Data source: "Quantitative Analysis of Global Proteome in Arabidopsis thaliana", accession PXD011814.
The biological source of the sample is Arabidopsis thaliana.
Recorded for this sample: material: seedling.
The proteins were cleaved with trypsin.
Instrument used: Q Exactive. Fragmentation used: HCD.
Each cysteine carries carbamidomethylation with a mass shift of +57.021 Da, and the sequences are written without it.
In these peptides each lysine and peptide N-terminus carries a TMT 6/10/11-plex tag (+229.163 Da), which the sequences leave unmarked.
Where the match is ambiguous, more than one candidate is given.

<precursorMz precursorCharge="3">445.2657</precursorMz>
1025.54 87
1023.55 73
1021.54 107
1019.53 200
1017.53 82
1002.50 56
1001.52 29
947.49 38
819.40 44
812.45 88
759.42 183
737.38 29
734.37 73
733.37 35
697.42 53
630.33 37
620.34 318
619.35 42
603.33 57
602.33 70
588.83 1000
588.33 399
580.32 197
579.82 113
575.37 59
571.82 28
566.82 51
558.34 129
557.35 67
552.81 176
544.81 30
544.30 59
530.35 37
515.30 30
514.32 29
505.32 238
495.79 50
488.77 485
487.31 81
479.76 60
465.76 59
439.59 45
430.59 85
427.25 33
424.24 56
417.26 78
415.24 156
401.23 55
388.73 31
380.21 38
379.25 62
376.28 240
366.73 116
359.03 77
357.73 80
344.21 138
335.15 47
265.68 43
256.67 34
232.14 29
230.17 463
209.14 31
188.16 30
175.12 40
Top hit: NTIRDEK
Estimated confidence: very high
Mods: only the fixed ones
Chemical formula: C51[13C]8H102N14[15N]2O18
Cleavages seen: 5 of 6
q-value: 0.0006
Neutral mass: 1332.775 Da
Order not shown by the fragments: T2-I3
Peak assignments: y1 at 376.28; y2 at 505.32; y3 at 620.34; y4(2+) at 388.73; y6(2+) at 495.79; b1 at 344.21; b3 at 558.34; b4(2+) at 357.73; b5(2+) at 415.24; b6(2+) at 479.76; y2-H2O at 487.31; y3-H2O at 602.33; y4-NH3 at 759.42; y4-NH3(2+) at 380.21; b2-H2O at 427.25; b4-NH3 at 697.42; b5-NH3 at 812.45; a2 at 417.26; a3 at 530.35; parent-NH3(3+) at 439.59; whole tag at 230.17